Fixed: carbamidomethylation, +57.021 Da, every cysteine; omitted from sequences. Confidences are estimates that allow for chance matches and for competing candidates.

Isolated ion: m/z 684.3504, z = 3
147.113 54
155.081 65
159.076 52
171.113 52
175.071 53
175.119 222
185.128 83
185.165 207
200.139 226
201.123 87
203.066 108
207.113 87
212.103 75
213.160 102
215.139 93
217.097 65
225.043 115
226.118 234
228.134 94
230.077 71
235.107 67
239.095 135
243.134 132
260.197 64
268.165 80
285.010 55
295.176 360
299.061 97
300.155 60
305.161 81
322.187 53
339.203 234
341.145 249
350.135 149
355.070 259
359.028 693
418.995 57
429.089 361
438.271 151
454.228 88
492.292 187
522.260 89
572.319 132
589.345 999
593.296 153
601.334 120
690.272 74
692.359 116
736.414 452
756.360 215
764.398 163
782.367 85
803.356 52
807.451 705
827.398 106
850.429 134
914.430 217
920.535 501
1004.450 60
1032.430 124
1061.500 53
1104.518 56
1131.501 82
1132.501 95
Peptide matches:
1. SDFPNQ(deam)IN(deam)NVLAFPGIFR 25%
2. SDFPNQ(deam)INN(deam)VLAFPGIFR 25%
3. SDFPN(deam)QIN(deam)NVLAFPGIFR 25%
4. SDFPN(deam)QINN(deam)VLAFPGIFR 25%
Ion assignments (top candidate):
- 155.081: int. PG
- 171.113: int. GI
- 175.071: a2
- 175.119: y1
- 185.128: int. LA
- 185.165: int. VL-CO
- 203.066: b2
- 212.103: int. PN
- 213.160: int. VL
- 215.139: int. Q(deam)I-CO
- 230.077: int. N(deam)N
- 243.134: int. Q(deam)I
- 268.165: int. PGI
- 295.176: y5^2
- 305.161: y2-NH3
- 322.187: y2
- 341.145: int. PNQ(deam)
- 350.135: b3
- 454.228: int. PNQ(deam)I
- 492.292: y4
- 572.319: y5-NH3
- 589.345: y5
- 690.272: b6
- 736.414: y6
- 803.356: b7
- 807.451: y7
- 920.535: y8
- 1032.430: b9
- 1131.501: b10
- 1132.501: b10 13C

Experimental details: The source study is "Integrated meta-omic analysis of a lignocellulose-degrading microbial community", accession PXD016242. Sample conditions: organism: SEM1b microbial consortium (Ruminiclostridium thermocellum, Coprothermobacter proteolyticus, Methanothermobacter thermautotrophicus and others); material: cells from culture; medium: spruce cellulose medium; time: 23 h. Protease for the digest: trypsin. Acquisition: HCD on Q Exactive.